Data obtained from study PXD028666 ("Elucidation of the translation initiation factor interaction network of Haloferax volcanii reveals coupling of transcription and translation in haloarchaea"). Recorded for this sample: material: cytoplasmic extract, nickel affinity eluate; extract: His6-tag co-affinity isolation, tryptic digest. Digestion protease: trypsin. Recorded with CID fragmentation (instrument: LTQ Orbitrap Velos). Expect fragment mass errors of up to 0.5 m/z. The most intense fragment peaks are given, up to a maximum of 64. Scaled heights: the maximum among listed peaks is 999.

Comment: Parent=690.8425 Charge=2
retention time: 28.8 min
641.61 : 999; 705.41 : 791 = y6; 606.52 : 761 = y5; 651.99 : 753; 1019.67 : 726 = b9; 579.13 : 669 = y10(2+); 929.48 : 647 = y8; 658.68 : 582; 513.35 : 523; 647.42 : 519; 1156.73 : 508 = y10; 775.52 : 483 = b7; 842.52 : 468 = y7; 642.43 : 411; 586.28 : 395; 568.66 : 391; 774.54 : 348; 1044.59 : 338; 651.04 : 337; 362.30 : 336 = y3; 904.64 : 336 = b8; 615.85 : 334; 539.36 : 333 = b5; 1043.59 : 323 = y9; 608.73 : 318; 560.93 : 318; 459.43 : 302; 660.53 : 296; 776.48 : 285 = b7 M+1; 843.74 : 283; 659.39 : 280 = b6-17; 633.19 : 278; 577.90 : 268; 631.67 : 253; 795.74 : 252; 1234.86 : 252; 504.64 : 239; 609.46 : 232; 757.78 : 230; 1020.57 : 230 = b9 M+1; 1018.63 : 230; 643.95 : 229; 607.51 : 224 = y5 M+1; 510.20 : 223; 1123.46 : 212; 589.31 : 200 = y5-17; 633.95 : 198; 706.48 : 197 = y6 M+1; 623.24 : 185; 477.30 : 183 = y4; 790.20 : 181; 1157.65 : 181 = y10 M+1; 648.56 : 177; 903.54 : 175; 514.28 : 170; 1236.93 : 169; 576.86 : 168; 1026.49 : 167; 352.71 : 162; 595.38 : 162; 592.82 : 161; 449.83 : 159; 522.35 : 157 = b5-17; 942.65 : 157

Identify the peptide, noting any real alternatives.
[-17.0265]-QLINSHVEDNTK
Match probability: 0.99
Close rivals: n/a

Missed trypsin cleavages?
Missed sites: 0.

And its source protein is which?
CBS domain-containing protein (FQA18_03875, A0A558GDP7), residues 51 to 62 (other genes whose proteins hold it: 1).

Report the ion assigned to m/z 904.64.
m/z 904.64 is identified as b8, representing the first 8 residues (QLINSHVE), charge 1+.

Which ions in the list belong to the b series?
b5, b7, b8 and b9.